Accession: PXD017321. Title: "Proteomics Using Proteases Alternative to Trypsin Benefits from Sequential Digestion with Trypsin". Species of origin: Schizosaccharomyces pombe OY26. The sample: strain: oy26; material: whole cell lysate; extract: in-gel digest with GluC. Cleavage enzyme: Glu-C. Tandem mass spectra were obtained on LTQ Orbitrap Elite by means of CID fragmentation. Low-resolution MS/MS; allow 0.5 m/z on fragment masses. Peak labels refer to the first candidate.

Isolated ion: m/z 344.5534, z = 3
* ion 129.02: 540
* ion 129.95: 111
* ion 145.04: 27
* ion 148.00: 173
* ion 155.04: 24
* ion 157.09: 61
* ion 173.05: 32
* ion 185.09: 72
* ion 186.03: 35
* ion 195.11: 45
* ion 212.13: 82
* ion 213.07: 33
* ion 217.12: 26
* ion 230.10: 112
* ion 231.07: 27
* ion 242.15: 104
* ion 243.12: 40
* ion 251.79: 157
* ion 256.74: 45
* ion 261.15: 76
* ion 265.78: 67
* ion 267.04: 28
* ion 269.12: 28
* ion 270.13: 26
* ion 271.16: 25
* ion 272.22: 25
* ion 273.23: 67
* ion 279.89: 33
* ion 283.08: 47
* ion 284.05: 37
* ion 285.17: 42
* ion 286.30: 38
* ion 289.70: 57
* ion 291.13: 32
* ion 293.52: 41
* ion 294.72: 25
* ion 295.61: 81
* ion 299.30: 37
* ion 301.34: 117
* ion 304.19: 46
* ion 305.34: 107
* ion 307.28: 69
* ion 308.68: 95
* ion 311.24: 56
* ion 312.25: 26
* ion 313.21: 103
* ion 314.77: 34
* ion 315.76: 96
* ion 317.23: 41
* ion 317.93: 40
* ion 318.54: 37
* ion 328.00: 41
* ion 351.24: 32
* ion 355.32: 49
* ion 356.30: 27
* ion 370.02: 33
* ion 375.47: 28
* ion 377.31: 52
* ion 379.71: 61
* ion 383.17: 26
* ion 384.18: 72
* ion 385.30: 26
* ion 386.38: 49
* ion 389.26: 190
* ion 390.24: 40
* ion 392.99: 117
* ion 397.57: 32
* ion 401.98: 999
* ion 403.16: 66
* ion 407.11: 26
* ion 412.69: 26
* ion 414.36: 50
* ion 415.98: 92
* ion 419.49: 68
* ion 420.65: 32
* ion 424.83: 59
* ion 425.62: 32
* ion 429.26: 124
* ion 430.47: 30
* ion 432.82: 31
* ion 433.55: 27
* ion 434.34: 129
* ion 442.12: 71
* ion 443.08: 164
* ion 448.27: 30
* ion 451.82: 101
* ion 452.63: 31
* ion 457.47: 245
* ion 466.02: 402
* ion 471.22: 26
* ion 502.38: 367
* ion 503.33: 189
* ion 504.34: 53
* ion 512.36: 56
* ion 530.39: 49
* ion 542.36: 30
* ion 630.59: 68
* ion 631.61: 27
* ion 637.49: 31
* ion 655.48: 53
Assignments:
148.00,y1+ +E
261.15,y2+ +L
389.26,y3+ +K
502.38,y4+ +L
251.79,y4++
315.76,y5++ +K
401.98,y7++ +TA
466.02,y8++ +K
230.10,b2+ +TK
443.08,b8++
295.61,b8+++
212.13,b2-H2O+
313.21,b3-H2O+ or b6-H2O++
390.24,y3+ M+1
Rank 1: TKTAKLKLE (99%)
Formula: C46H86N12O14
Monoisotopic mass: 1030.6386 Da
Backbone bonds with an ion: 7 of 8
Protein: Putative leucine--tRNA ligase, cytoplasmic (lrs1, Q10490)
Protein positions: 13-21
Species: Schizosaccharomyces pombe
Precursor neutral mass: 1030.638 Da
Order not fixed by the main ion series: T3-A4